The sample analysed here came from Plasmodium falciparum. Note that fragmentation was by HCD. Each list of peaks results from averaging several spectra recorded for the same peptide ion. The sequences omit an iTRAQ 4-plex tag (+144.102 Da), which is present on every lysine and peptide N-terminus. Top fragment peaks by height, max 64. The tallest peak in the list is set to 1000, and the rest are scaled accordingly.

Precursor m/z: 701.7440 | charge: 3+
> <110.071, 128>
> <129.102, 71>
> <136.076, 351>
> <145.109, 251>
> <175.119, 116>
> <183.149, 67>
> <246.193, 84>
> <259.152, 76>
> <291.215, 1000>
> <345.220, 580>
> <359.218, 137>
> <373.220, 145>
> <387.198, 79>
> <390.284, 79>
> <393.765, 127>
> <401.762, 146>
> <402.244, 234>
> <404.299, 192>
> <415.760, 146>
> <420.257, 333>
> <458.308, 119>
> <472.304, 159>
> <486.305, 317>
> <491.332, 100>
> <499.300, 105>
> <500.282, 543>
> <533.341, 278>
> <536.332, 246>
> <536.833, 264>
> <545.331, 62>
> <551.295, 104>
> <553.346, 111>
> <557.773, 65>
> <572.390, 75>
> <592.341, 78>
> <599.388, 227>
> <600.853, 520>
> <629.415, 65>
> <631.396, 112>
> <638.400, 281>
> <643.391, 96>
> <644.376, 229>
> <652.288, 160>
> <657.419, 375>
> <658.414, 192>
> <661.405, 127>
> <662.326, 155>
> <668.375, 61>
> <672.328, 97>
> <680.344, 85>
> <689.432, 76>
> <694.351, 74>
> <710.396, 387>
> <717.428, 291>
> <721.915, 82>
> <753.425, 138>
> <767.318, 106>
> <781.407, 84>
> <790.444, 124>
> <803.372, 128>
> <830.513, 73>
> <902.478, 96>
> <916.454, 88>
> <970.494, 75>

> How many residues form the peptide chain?
The peptide is 13 residues long.

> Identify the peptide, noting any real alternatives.
#1 KYHILQELEQIEK [0.99]

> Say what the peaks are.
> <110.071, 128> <immonium H>
> <129.102, 71> <unassigned>
> <136.076, 351> <immonium Y>
> <145.109, 251> <intact tag>
> <175.119, 116> <unassigned>
> <183.149, 67> <unassigned>
> <246.193, 84> <unassigned>
> <259.152, 76> <unassigned>
> <291.215, 1000> <y1+>
> <345.220, 580> <unassigned>
> <359.218, 137> <b3++>
> <373.220, 145> <unassigned>
> <387.198, 79> <unassigned>
> <390.284, 79> <unassigned>
> <393.765, 127> <unassigned>
> <401.762, 146> <unassigned>
> <402.244, 234> <y2-H2O+>
> <404.299, 192> <unassigned>
> <415.760, 146> <b4++>
> <420.257, 333> <y2+>
> <458.308, 119> <unassigned>
> <472.304, 159> <b5++>
> <486.305, 317> <unassigned>
> <491.332, 100> <unassigned>
> <499.300, 105> <unassigned>
> <500.282, 543> <unassigned>
> <533.341, 278> <y3+>
> <536.332, 246> <b6++>
> <536.833, 264> <b6++ isotope>
> <545.331, 62> <unassigned>
> <551.295, 104> <unassigned>
> <553.346, 111> <unassigned>
> <557.773, 65> <unassigned>
> <572.390, 75> <unassigned>
> <592.341, 78> <b7-NH3++>
> <599.388, 227> <unassigned>
> <600.853, 520> <b7++>
> <629.415, 65> <unassigned>
> <631.396, 112> <unassigned>
> <638.400, 281> <unassigned>
> <643.391, 96> <y4-H2O+>
> <644.376, 229> <y4-NH3+>
> <652.288, 160> <unassigned>
> <657.419, 375> <unassigned>
> <658.414, 192> <unassigned>
> <661.405, 127> <y4+>
> <662.326, 155> <unassigned>
> <668.375, 61> <unassigned>
> <672.328, 97> <unassigned>
> <680.344, 85> <unassigned>
> <689.432, 76> <a3+>
> <694.351, 74> <unassigned>
> <710.396, 387> <unassigned>
> <717.428, 291> <b3+>
> <721.915, 82> <b9++>
> <753.425, 138> <y11-H2O++>
> <767.318, 106> <unassigned>
> <781.407, 84> <unassigned>
> <790.444, 124> <y5+>
> <803.372, 128> <unassigned>
> <830.513, 73> <b4+>
> <902.478, 96> <unassigned>
> <916.454, 88> <unassigned>
> <970.494, 75> <unassigned>

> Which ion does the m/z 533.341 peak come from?
m/z: 533.341 | Ion: y3+ | Description: the last 3 residues (IEK), charge 1+

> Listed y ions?
y1, y2, y3, y4 and y5.